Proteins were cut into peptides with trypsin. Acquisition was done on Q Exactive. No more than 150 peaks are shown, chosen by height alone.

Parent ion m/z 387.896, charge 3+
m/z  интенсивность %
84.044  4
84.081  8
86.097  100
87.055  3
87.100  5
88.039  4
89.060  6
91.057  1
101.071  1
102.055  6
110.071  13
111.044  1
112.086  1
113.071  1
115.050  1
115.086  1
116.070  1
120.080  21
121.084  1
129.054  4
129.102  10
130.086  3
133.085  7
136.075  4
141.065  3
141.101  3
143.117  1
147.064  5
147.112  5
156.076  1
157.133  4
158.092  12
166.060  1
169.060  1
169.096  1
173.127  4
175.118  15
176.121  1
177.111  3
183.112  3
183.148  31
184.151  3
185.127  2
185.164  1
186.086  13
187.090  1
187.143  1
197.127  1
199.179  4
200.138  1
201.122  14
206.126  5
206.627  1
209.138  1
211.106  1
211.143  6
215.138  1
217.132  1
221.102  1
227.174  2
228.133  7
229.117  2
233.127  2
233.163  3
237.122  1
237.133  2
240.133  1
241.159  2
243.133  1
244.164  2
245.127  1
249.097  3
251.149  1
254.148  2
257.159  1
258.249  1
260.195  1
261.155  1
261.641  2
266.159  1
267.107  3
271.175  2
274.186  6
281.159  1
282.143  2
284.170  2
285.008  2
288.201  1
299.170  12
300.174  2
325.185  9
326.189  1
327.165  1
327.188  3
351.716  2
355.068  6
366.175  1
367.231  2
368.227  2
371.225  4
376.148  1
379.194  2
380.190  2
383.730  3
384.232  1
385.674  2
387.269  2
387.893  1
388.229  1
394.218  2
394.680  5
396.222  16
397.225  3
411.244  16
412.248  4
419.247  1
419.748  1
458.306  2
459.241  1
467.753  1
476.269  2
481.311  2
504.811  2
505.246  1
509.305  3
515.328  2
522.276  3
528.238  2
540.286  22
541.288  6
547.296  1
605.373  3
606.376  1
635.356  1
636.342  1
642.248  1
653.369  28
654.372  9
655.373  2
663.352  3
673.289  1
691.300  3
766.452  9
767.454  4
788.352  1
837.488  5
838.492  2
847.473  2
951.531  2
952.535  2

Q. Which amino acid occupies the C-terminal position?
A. Arginine, R.

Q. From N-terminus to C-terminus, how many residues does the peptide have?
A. Residue count: 10.

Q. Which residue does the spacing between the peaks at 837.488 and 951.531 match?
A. A residue mass of 114.043, that of asparagine (N), matches the observed gap of 114.043.

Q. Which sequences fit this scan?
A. PINAIIEHVR (confidence 99%)

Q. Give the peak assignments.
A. [(84.044, "imm. E-H2O"), (86.097, "imm. L/I"), (87.055, "imm. N"), (87.100, "imm. L/I isotope"), (102.055, "imm. E"), (110.071, "imm. H"), (112.086, "imm. R-NH3"), (157.133, "internal AI-CO"), (158.092, "y1-NH3"), (175.118, "y1"), (176.121, "y1 isotope"), (183.148, "a2"), (184.151, "a2 isotope"), (185.127, "internal AI"), (186.086, "internal NA"), (187.090, "internal NA isotope"), (199.179, "internal II-CO"), (200.138, "internal IN-CO"), (206.126, "y3++"), (206.627, "y3++ isotope"), (209.138, "internal HV-CO"), (211.143, "b2"), (215.138, "internal IE-CO"), (227.174, "internal II"), (228.133, "internal IN"), (237.133, "internal HV"), (243.133, "internal IE"), (249.097, "internal EH-H2O"), (257.159, "y2-NH3"), (261.641, "y4-H2O++"), (267.107, "internal EH"), (274.186, "y2"), (299.170, "internal INA"), (300.174, "internal INA isotope"), (325.185, "b3"), (326.189, "b3 isotope"), (327.188, "y5++"), (366.175, "internal EHV"), (368.227, "a4"), (379.194, "b4-NH3"), (380.190, "internal IEH"), (383.730, "y6++"), (384.232, "y6++ isotope"), (387.893, "p+++"), (388.229, "p+++ isotope"), (394.218, "y3-NH3"), (396.222, "b4"), (397.225, "b4 isotope"), (411.244, "y3"), (412.248, "y3 isotope"), (419.247, "y7++"), (419.748, "y7++ isotope"), (467.753, "y8-NH3++"), (476.269, "y8++"), (481.311, "a5"), (509.305, "b5"), (522.276, "y4-H2O"), (540.286, "y4"), (541.288, "y4 isotope"), (635.356, "y5-H2O"), (636.342, "y5-NH3"), (653.369, "y5"), (654.372, "y5 isotope"), (655.373, "y5 2nd isotope"), (766.452, "y6"), (767.454, "y6 isotope"), (837.488, "y7"), (838.492, "y7 isotope"), (951.531, "y8"), (952.535, "y8 isotope")]